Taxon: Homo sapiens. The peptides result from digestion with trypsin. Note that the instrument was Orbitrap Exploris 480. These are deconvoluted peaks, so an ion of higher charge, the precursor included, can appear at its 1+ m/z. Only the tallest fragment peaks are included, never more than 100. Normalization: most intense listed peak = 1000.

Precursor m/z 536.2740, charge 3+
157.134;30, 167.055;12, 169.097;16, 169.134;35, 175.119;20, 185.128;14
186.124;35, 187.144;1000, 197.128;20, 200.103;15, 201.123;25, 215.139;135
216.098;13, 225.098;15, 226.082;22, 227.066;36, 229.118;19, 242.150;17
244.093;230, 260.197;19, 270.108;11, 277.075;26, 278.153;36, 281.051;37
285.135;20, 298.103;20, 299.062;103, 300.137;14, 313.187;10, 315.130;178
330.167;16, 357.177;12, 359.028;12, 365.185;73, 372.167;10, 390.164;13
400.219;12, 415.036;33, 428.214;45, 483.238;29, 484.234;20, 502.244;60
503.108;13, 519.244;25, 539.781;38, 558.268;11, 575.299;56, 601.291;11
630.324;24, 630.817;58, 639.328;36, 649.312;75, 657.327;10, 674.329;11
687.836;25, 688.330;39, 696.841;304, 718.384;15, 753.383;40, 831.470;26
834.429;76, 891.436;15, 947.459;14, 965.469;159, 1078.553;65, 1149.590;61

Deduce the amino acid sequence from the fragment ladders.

With m/z 536.2740 and charge 3+, the precursor has a neutral mass of 1605.800 Da.

In the y series, reading runs from the C-terminus and begins at water plus a proton (19.018):
y2 278.153: +259.135 = a gap consistent with K + M
y3 365.185: +87.032 = S
y4 502.244: +137.059 = H
y5 649.312: +147.068 = F
y6 834.429: +185.117 = K(+57.02)
y7 965.469: +131.040 = M
y8 1078.553: +113.084 = L/I
y9 1149.590: +71.037 = A
Last y ion to whole peptide (MH+): 457.22 = a gap of unknown composition

Stepping through the b ions from the N-terminus, beginning from a proton (1.007):
b2 215.139: +214.132 = a gap consistent with L/I + T
b3 330.167: +115.028 = D

The complement of y 1149.590 lies 128.06 from b 330.167: Q

That gives {214.132}DQALMK(cam)FHS{259.135}; these steps do not settle the rest. Mass does not tell L from I, so L stands for either.

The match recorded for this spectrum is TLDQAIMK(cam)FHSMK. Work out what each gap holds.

214.132: TL, 214.132 by calculation
259.135: MK, 259.135 by calculation
Its calculated mass is 1605.801 Da, and the precursor gives 1605.800.

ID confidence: 90%
Labelled peaks:
ion	m/z
y2	278.153
y3	365.185
y4	502.244
y5	649.312
y6	834.429
y7	965.469
y7(2+)	483.238
y8	1078.553
y8(2+)	539.781
y9	1149.590
y9(2+)	575.299
y10(2+)	639.328
y11(2+)	696.841
y12(2+)	753.383
b2	215.139
b3	330.167
y4-H2O	484.234
y7-H2O	947.459
y10-H2O(2+)	630.324
y10-NH3(2+)	630.817
y11-H2O(2+)	687.836
y11-NH3(2+)	688.330
b2-H2O	197.128
a2	187.144
internal AI-CO	157.134
internal AI	185.128
internal QA	200.103
internal LD-CO	201.123
internal DQ-CO	216.098
internal HS	225.098
internal LD	229.118
internal DQ	244.093
internal FH	285.135
internal QAI	313.187
internal DQA	315.130
internal LDQ	357.177
internal FHS	372.167
internal LDQA	428.214
internal MK(cam)FH	601.291